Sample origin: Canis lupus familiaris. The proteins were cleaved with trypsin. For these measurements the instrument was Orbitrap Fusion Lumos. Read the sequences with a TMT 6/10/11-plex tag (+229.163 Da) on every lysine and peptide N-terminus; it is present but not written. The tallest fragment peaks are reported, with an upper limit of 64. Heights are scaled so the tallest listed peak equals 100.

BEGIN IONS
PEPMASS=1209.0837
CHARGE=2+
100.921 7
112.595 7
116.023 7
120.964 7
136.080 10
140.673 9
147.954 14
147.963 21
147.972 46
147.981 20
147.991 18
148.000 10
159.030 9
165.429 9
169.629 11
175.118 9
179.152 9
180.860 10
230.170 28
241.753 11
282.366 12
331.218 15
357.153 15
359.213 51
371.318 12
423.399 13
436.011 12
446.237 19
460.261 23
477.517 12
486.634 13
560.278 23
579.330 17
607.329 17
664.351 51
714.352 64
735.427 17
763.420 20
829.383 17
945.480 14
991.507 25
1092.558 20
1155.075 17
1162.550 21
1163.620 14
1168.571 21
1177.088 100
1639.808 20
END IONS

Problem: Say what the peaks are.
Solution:
| m/z | ion |
|---|---|
| 175.118 | y1 +R |
| 446.237 | y4 +PSS |
| 560.278 | y5 +N |
| 359.213 | b1 +E |
| 460.261 | b2 +T |
| 607.329 | b3 +F |
| 664.351 | b4 +G |
| 763.420 | b5 +V |
| 991.507 | b7 +NN |
| 1092.558 | b8 +T |
| 1639.808 | b13 |
| 714.352 | y7-CH4SO |
| 829.383 | y8-CH4SO |
| 1162.550 | y11-CH4SO |
| 331.218 | a1 |
| 579.330 | a3 |
| 735.427 | a5 |
| 1177.088 | p-CH4SO++ |
| 230.170 | intact tag |

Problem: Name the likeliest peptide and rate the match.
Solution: ETFGVNNTVYGIDAM(ox)NPSSR
Confidence in the match: almost certain

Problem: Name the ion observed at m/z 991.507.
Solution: m/z 991.507 = b7; the first 7 residues (ETFGVNN), charge 1+.